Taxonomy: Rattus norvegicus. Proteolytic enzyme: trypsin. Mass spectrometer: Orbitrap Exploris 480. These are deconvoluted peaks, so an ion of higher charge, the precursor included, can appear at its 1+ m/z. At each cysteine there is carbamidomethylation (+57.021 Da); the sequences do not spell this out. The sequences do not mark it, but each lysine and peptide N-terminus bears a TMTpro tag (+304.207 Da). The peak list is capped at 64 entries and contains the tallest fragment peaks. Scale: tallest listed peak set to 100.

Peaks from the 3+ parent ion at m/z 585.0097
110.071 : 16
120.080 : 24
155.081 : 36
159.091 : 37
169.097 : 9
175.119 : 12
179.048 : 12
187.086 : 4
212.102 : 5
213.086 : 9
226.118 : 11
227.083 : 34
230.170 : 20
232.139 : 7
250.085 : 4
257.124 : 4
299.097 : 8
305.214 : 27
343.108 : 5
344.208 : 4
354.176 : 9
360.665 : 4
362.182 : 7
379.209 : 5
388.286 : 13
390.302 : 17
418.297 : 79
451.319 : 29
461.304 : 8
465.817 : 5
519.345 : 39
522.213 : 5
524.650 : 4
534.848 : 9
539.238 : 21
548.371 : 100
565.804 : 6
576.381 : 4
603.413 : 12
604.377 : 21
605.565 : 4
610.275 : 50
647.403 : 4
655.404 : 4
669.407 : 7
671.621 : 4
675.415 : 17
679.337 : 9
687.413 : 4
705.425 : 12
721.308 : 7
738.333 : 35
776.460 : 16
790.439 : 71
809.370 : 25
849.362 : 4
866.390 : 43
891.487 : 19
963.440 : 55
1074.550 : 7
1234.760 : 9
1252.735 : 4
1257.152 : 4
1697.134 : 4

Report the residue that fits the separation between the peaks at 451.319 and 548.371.
That is a gap of 97.052, so it matches proline (P) (residue mass 97.053).

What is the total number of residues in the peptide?
Peptide length = 10 residues.

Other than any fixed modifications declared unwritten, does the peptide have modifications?
Nope.

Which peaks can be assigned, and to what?
m/z 548.371: y2
m/z 418.297: b1
m/z 519.345: b2
m/z 159.091: imm. W
m/z 451.319: y1
m/z 305.214: tag ion
m/z 891.487: b5
m/z 390.302: a1
m/z 776.460: b4
m/z 705.425: b3
m/z 1074.550: b7-H2O
m/z 687.413: b3-H2O

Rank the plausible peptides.
ITWADNSLPK, 99%

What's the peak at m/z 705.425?
For m/z 705.425, the assignment is b3: the first 3 residues (ITW), charge 1+.

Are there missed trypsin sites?
There are none.